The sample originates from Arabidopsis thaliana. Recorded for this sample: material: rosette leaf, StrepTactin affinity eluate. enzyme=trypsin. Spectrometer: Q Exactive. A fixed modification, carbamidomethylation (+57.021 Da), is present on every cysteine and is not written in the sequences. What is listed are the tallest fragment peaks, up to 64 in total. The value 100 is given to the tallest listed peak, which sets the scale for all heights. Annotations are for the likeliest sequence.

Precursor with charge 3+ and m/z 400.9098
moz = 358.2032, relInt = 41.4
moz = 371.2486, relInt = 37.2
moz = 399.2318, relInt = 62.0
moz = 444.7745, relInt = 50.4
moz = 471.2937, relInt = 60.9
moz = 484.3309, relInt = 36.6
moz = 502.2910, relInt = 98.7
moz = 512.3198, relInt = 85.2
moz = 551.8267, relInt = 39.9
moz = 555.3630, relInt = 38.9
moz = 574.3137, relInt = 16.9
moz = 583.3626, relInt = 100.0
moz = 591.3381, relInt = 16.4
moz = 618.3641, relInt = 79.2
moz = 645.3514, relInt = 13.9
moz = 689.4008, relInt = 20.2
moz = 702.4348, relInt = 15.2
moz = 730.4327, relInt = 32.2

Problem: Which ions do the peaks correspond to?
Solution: 583.3626: b5; 512.3198: b4; 618.3641: y5; 399.2318: b3; 471.2937: y4; 358.2032: y3; 555.3630: a5; 730.4327: b6; 689.4008: y6; 702.4348: a6

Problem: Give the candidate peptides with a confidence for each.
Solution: IRELAFLNPK
ID confidence: very high

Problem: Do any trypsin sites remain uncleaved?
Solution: 1 (after R2).

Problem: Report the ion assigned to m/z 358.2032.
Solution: The peak at m/z 358.2032 is assigned to y3, which represents the last 3 residues (NPK), charge 1+.